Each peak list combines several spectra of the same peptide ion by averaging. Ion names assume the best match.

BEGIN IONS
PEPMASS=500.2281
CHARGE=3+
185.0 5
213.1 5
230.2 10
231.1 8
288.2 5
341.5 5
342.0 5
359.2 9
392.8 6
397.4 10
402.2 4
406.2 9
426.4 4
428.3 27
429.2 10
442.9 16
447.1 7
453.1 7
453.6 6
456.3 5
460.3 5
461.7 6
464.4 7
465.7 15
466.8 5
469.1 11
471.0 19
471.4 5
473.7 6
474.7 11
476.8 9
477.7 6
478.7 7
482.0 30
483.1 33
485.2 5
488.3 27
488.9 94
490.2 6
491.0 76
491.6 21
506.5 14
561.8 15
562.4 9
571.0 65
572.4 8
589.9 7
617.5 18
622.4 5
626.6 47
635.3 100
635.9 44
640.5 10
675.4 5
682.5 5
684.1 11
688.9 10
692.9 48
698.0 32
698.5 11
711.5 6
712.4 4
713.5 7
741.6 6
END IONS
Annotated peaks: 682.5 [y5]; 406.2 [y6(2+)]; 506.5 [y8(2+)]; 571.0 [y9(2+)]; 635.3 [y10(2+)]; 692.9 [y11(2+)]; 230.2 [b2]; 359.2 [b3]; 488.3 [b4]; 483.1 [b8(2+)]; 397.4 [y6-H2O(2+)]; 213.1 [b2-NH3]; 471.0 [y7(2+) or b4-NH3]
Best candidate: NDEEAEEFYKPK (confidence 0.99)
Modified residues: none; Elemental formula: C66H95N15O25; Calculated mass: 1497.6624 Da; Protein match: Protein sum2 (sum2, Q9HGL3); Residues: 329-340; Protein's organism: Schizosaccharomyces pombe; Stretches of unproven order: A5-E6, Y9-K12

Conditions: The analysed material came from Schizosaccharomyces pombe. Peptide fragmentation: CID. MS2 resolution: low (0.5 m/z tolerance).